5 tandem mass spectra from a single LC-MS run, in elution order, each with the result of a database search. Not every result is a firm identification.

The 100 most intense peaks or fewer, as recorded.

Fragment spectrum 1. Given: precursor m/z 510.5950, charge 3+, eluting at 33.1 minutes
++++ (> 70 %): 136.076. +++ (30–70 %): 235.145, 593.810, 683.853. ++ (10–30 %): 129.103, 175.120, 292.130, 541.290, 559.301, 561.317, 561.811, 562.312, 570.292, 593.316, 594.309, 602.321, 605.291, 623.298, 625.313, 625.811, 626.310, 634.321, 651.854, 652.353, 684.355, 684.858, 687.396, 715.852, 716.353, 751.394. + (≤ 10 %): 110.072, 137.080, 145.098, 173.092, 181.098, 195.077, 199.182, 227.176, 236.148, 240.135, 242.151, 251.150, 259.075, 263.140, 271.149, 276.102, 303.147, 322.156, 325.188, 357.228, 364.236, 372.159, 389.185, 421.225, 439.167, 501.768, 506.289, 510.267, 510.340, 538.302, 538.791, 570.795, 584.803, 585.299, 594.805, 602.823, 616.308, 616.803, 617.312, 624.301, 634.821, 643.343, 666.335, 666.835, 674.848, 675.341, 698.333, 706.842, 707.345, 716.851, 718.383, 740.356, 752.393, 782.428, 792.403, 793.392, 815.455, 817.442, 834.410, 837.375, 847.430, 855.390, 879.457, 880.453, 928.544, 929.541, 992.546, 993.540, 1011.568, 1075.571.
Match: VYQM(+15.99)LQKWVM(+31.99)R
Reliability: weak
Not ruled out: VYQM(+15.99)LQKW(+31.99)VMR, very weak
The doubt is over which residue is modified.
Neutral mass: 1528.763 Da
Peak assignments, assuming the first:
m/z 136.076: immonium Y
m/z 137.080: immonium Y iso1
m/z 175.120: y1
m/z 235.145: a2
m/z 236.148: a2 iso1
m/z 263.140: b2
m/z 389.185: QM(+15.99)L internal
m/z 439.167: YQM(+15.99) internal
m/z 570.292: y8++
m/z 570.795: y8++ iso1
m/z 602.321: y9-CH4SO++
m/z 602.823: y9-CH4SO++ iso1
m/z 605.291: y4-H2O
m/z 623.298: y4
m/z 624.301: y4 iso1
m/z 625.811: y9-NH3++
m/z 626.310: y9-NH3++ iso1
m/z 634.321: y9++
m/z 634.821: y9++ iso1
m/z 683.853: y10-CH4SO++
m/z 684.355: y10-CH4SO++ iso1
m/z 684.858: y10-CH4SO++ iso2
m/z 715.852: y10++
m/z 716.353: y10++ iso1
m/z 716.851: y10++ iso2
m/z 751.394: y5
m/z 752.393: y5 iso1
m/z 879.457: y6
m/z 880.453: y6 iso1
m/z 992.546: y7
m/z 1075.571: y8-CH4SO

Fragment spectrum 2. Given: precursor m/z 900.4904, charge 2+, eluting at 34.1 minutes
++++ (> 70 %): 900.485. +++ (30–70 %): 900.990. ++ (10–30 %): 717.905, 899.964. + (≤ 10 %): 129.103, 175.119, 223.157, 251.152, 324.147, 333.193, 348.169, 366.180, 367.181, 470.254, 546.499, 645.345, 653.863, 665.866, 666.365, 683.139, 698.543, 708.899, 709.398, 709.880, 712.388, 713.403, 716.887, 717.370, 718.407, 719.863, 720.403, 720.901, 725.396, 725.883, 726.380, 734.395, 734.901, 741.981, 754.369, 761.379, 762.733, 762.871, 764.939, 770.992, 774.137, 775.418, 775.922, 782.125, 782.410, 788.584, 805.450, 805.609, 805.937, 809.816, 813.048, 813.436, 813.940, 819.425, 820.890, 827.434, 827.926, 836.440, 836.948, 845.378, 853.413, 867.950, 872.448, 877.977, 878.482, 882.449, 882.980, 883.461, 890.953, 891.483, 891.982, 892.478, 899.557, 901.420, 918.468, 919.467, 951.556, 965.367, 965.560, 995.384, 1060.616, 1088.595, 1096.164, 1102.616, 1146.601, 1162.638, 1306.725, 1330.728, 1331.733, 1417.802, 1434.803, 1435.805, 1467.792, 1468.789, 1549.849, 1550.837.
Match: HLDPIRENLGK(+57.02)HWK
Reliability: moderate
Neutral mass: 1798.966 Da
Peak assignments:
m/z 129.103: y1-H2O
m/z 223.157: a2
m/z 251.152: b2
m/z 324.147: HW internal
m/z 333.193: y2
m/z 348.169: b3-H2O
m/z 366.180: b3
m/z 367.181: b3 iso1
m/z 470.254: y3
m/z 665.866: b11++
m/z 666.365: b11++ iso1
m/z 708.899: y11-H2O++
m/z 709.398: y11-NH3++
m/z 712.388: y5
m/z 717.905: y11++
m/z 718.407: y11++ iso1
m/z 725.396: b12-H2O++
m/z 725.883: b12-NH3++
m/z 726.380: b12-NH3++ iso1
m/z 734.395: b12++
m/z 734.901: b12++ iso1
m/z 775.418: y12++
m/z 775.922: y12++ iso1
m/z 827.434: b13++
m/z 891.483: precursor-H2O++
m/z 891.982: precursor-H2O++ iso1
m/z 892.478: precursor-H2O++ iso2
m/z 900.485: precursor++
m/z 900.990: precursor++ iso1
m/z 1088.595: b9
m/z 1330.728: b11
m/z 1331.733: b11 iso1
m/z 1434.803: y11
m/z 1435.805: y11 iso1
m/z 1467.792: b12
m/z 1468.789: b12 iso1
m/z 1549.849: y12

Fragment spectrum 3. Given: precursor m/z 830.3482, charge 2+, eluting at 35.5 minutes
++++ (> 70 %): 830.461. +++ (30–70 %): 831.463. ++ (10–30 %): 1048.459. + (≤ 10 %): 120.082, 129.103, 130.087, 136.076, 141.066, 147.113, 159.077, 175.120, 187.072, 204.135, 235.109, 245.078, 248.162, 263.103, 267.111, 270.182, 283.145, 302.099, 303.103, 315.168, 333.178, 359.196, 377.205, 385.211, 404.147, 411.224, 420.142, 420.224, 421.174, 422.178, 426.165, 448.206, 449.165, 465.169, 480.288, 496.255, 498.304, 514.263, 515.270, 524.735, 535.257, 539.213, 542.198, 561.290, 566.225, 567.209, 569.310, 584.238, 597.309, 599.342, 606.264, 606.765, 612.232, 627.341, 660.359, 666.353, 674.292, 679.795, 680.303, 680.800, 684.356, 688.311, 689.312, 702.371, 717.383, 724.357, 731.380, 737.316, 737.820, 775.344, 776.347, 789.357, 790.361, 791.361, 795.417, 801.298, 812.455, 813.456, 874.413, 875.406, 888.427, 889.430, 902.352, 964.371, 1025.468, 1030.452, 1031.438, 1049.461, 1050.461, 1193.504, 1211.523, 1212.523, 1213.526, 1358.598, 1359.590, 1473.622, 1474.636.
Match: GEDFYC(+57.02)VTC(+71.04)HETK
Reliability: strong
Precursor mass error: +6.8 ppm; Share of listed intensity explained: 38%; Bonds covered: 11 of 12; Neutral mass: 1658.682 Da
Peak assignments:
m/z 120.082: immonium F
m/z 129.103: y1-H2O
m/z 130.087: y1-NH3
m/z 136.076: immonium Y
m/z 147.113: y1
m/z 159.077: a2
m/z 187.072: b2
m/z 235.109: DF-CO internal
m/z 245.078: ED internal
m/z 248.162: y2
m/z 263.103: DF internal
m/z 267.111: HE internal
m/z 302.099: b3
m/z 303.103: b3 iso1
m/z 359.196: y3-H2O
m/z 377.205: y3
m/z 421.174: a4
m/z 422.178: a4 iso1
m/z 426.165: DFY internal
m/z 449.165: b4
m/z 496.255: y4-H2O
m/z 514.263: y4
m/z 515.270: y4 iso1
m/z 524.735: y8++
m/z 584.238: a5
m/z 606.264: y9++
m/z 606.765: y9++ iso1
m/z 612.232: b5
m/z 679.795: y10++
m/z 680.303: y10++ iso1
m/z 680.800: y10++ iso2
m/z 688.311: y5
m/z 689.312: y5 iso1
m/z 737.316: y11++
m/z 737.820: y11++ iso1
m/z 789.357: y6
m/z 790.361: y6 iso1
m/z 791.361: y6 iso2
m/z 888.427: y7
m/z 889.430: y7 iso1
m/z 1030.452: y8-H2O
m/z 1031.438: y8-NH3
m/z 1048.459: y8
m/z 1049.461: y8 iso1
m/z 1050.461: y8 iso2
m/z 1193.504: y9-H2O
m/z 1211.523: y9
m/z 1212.523: y9 iso1
m/z 1213.526: y9 iso2
m/z 1358.598: y10
m/z 1473.622: y11
m/z 1474.636: y11 iso1

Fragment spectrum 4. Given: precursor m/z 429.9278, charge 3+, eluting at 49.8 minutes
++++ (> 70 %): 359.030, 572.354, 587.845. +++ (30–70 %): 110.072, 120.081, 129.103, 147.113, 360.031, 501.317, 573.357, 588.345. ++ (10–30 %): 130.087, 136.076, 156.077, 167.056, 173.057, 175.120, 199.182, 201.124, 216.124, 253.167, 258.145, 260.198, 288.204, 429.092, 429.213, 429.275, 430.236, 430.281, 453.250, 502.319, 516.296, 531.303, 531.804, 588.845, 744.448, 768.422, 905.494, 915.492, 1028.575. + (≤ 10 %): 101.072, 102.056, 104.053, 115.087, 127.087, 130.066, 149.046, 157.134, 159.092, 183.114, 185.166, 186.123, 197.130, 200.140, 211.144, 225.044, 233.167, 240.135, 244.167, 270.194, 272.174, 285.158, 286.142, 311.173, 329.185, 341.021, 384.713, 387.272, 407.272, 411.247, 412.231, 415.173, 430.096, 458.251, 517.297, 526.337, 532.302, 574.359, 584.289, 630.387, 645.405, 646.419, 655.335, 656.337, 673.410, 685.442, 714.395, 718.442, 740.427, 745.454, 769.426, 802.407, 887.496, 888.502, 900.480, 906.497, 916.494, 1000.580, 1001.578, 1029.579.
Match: ILRPGGC(+71.04)LFLK
Reliability: strong
Precursor mass error: +6.4 ppm; Share of listed intensity explained: 34%; Bonds covered: 7 of 10; Neutral mass: 1286.762 Da
Peak assignments:
m/z 120.081: immonium F
m/z 129.103: y1-H2O
m/z 130.087: y1-NH3
m/z 147.113: y1
m/z 199.182: a2
m/z 260.198: y2
m/z 384.713: b7++
m/z 407.272: y3
m/z 453.250: y8++
m/z 531.303: y9++
m/z 531.804: y9++ iso1
m/z 532.302: y9++ iso2
m/z 587.845: y10++
m/z 588.345: y10++ iso1
m/z 588.845: y10++ iso2
m/z 740.427: a7
m/z 768.422: b7
m/z 769.426: b7 iso1
m/z 905.494: y8
m/z 906.497: y8 iso1
m/z 1000.580: a9
m/z 1001.578: a9 iso1
m/z 1028.575: b9
m/z 1029.579: b9 iso1

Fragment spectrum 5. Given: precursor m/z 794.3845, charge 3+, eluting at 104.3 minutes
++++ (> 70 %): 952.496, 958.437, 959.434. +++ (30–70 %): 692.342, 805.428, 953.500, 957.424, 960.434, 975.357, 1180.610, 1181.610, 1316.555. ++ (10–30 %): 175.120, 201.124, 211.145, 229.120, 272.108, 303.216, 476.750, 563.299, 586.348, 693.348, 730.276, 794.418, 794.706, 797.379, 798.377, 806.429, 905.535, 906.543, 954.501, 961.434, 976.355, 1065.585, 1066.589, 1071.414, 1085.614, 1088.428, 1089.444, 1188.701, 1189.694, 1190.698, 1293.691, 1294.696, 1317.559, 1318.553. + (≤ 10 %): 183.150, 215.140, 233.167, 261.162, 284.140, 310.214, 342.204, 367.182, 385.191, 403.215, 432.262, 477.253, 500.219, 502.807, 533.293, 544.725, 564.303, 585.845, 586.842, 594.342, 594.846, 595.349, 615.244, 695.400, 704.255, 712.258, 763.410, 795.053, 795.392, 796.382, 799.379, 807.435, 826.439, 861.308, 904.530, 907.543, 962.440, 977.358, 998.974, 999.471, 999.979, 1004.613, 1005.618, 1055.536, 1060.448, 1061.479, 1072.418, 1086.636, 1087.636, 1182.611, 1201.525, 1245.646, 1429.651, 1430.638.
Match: C(+39.99)KLDDDMNLLDIFIEMEKR
Reliability: moderate
Neutral mass: 2380.132 Da
Peak assignments:
m/z 175.120: y1
m/z 201.124: LD-CO internal
m/z 229.120: LD internal
m/z 233.167: IF-CO internal
m/z 261.162: IF internal
m/z 272.108: b2
m/z 303.216: y2
m/z 342.204: LLD internal
m/z 367.182: b3-H2O
m/z 385.191: b3
m/z 403.215: y6++
m/z 432.262: y3
m/z 476.750: y7++
m/z 477.253: y7++ iso1
m/z 500.219: b4
m/z 533.293: y8++
m/z 544.725: b9++
m/z 563.299: y4
m/z 564.303: y4 iso1
m/z 615.244: b5
m/z 692.342: y5
m/z 693.348: y5 iso1
m/z 712.258: b6-H2O
m/z 730.276: b6
m/z 805.428: y6
m/z 806.429: y6 iso1
m/z 807.435: y6 iso2
m/z 826.439: y13++
m/z 861.308: b7
m/z 952.496: y7
m/z 953.500: y7 iso1
m/z 954.501: y7 iso2
m/z 975.357: b8
m/z 976.355: b8 iso1
m/z 977.358: b8 iso2
m/z 998.974: y16++
m/z 999.471: y16++ iso1
m/z 999.979: y16++ iso2
m/z 1055.536: y17++
m/z 1060.448: a9
m/z 1065.585: y8
m/z 1066.589: y8 iso1
m/z 1071.414: b9-NH3
m/z 1072.418: b9-NH3 iso1
m/z 1088.428: b9
m/z 1180.610: y9
m/z 1181.610: y9 iso1
m/z 1182.611: y9 iso2
m/z 1201.525: b10
m/z 1293.691: y10
m/z 1294.696: y10 iso1
m/z 1316.555: b11
m/z 1317.559: b11 iso1
m/z 1318.553: b11 iso2
m/z 1429.651: b12

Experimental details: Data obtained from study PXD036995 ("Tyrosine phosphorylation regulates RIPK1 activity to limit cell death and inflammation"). Sample organism: Homo sapiens. The study asks how tyrosine phosphorylation of RIPK1 regulates TNF-induced cell death and inflammation. For the proteomics part, Flag-tagged human RIPK1 was overexpressed in HEK293T cells and immunoprecipitated to identify associated proteins, including candidate kinases, by LC-MS/MS of excised gel bands. The sample: strain: HEK293T; material: cells; genotype: overexpression of Flag-tagged human RIPK1; treatment: anti-Flag pull-down of Flag-RIPK1; extract: anti-Flag immunoprecipitate, in-gel tryptic digest. Cleaved with trypsin. Acquisition: HCD on Orbitrap Fusion.